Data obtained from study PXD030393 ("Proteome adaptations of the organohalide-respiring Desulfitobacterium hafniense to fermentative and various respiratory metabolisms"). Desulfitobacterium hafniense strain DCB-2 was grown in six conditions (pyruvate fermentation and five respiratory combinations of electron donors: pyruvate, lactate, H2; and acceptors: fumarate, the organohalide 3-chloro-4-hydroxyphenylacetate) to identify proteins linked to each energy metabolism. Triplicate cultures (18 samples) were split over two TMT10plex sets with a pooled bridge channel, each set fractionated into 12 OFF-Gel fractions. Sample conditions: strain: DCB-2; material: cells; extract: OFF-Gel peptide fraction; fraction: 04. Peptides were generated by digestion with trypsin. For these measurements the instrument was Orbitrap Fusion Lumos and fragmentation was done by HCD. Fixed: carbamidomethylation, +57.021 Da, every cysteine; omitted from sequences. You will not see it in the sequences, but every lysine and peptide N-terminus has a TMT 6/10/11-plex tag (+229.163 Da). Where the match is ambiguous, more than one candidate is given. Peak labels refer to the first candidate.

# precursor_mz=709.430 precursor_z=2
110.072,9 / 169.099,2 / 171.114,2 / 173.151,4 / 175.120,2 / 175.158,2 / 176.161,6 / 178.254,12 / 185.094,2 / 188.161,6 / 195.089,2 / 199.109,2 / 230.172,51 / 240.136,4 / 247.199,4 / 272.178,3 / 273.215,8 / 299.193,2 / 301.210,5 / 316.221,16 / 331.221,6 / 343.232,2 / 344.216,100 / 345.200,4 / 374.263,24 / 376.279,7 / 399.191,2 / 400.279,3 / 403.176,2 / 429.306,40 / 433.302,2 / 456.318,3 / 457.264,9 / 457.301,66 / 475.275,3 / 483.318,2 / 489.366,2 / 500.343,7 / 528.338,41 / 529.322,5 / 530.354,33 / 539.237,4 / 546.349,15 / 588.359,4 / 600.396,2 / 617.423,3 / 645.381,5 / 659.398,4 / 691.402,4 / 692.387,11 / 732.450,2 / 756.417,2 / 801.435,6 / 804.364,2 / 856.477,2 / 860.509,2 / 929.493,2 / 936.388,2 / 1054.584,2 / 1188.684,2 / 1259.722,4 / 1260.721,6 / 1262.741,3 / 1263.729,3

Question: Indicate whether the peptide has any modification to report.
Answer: No modification to report.

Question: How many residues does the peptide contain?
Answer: Its length is 8 residues.

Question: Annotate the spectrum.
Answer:
- 376.279: y1
- 489.366: y2
- 617.423: y3
- 732.450: y4
- 860.509: y5
- 344.216: b1
- 457.301: b2
- 801.435: b5
- 929.493: b6
- 600.396: y3-NH3
- 316.221: a1
- 429.306: a2
- 530.354: a3
- 230.172: cleaved tag

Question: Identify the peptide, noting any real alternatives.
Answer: NLTQDQLK - 99%